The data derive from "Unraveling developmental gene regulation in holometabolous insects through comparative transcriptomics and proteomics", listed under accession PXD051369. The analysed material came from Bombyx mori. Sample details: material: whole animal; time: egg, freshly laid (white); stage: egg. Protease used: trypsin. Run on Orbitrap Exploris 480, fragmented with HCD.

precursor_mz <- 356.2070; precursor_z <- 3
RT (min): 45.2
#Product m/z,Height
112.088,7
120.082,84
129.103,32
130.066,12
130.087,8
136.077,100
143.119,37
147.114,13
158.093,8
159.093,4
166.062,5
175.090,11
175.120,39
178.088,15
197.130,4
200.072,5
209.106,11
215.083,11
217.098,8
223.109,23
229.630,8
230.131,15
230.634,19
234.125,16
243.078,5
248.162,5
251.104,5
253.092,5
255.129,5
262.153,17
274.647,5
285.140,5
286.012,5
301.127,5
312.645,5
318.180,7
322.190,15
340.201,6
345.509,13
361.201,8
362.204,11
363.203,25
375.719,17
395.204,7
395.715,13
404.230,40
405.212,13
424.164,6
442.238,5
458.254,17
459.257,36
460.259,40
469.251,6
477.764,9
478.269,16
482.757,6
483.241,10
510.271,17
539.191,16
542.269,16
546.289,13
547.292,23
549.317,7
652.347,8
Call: LAHLNLSGNK
Confidence: fairly confident, 90%
Modified residues: none
Molecular formula: C46H79N15O14
Calculated monoisotopic mass: 1065.5931 Da
Precursor mass error: +5.7 ppm
Explained intensity: 10%
Bonds covered: 5 of 9
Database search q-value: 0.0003
Neutral mass: 1065.599 Da
Interpreted peaks: {"129.103": "y1-H2O", "130.087": "y1-NH3", "147.114": "y1", "318.180": "y3", "322.190": "b3", "405.212": "y4", "549.317": "b5"}